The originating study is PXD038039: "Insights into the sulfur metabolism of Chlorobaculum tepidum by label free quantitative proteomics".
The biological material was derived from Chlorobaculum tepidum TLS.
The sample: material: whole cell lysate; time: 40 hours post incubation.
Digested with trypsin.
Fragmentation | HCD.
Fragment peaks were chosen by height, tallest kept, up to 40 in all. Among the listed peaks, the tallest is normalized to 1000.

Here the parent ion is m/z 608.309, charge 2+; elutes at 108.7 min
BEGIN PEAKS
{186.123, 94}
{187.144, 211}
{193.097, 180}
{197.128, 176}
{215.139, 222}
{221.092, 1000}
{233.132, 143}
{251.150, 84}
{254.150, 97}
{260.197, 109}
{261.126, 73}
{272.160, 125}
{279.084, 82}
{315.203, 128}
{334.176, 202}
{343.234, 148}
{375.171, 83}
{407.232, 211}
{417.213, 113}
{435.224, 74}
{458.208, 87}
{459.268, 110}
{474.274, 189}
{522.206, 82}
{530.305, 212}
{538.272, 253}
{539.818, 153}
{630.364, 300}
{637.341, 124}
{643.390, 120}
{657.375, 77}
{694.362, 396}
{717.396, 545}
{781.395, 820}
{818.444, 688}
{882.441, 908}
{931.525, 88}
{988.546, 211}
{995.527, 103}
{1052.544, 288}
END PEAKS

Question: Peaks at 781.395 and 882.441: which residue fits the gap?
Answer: With a residue mass of 101.048, threonine (T) matches the gap of 101.046.

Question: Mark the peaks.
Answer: int. LT-CO (187.144) | a2 (193.097) | int. LT-H2O (197.128) | int. LT (215.139) | b2 (221.092) | int. M(ox)I-CO (233.132) | int. GLT-H2O (254.150) | y2 (260.197) | int. M(ox)I (261.126) | int. GLT (272.160) | int. MM(ox) (279.084) | b3 (334.176) | y3-CH4SO (343.234) | int. SGVM (375.171) | y3 (407.232) | b4-H2O (417.213) | b4 (435.224) | y4-CH4SO (474.274) | y4 (538.272) | y6-CH4SO (630.364) | y5 (637.341) | y6 (694.362) | y7-CH4SO (717.396) | y7 (781.395) | y8-CH4SO (818.444) | y8 (882.441) | y9-CH4SO (931.525) | y10-CH4SO (988.546) | y9 (995.527) | y10 (1052.544)

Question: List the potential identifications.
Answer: YGLTSGVMM(ox)IK
Chance of being right: 0.90
Could also be: YGLTSGVM(ox)MIK, 0.10

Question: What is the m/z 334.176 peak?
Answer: m/z 334.176, ion b3, the first 3 residues (YGL), charge 1+.